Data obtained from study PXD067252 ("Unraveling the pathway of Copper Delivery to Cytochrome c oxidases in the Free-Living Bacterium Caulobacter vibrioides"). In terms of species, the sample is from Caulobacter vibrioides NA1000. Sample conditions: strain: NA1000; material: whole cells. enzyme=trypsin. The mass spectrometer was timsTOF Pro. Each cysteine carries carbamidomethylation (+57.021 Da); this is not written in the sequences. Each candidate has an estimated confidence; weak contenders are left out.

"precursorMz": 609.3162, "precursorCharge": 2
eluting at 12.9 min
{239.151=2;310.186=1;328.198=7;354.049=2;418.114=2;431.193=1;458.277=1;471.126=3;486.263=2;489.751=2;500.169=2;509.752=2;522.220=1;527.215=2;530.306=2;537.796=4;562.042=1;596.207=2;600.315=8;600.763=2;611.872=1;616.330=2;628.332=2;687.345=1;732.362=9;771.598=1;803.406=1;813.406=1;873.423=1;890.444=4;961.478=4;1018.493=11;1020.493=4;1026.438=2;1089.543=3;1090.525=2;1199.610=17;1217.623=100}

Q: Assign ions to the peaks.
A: 530.31 y4 | 732.36 y6 | 803.41 y7 | 890.44 y8 | 961.48 y9 | 1018.49 y10 | 509.75 y10++ | 1089.54 y11 | 328.20 b4 | 486.26 b6 | 873.42 y8-NH3 | 239.15 b3-H2O | 310.19 b4-H2O | 458.28 a6 | 600.32 precursor-H2O++ | 1217.62 precursor

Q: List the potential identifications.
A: KAGASASDLNQR
Probability: 99%
Lower-ranked matches: n/a

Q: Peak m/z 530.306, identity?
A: Ion y4 is the peak at m/z 530.306: the last 4 residues (LNQR), charge 1+.

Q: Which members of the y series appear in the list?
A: y4, y6, y7, y8, y9, y10 and y11.

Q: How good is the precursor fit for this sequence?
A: Error +1.5 ppm vs. calculated m/z 609.3153.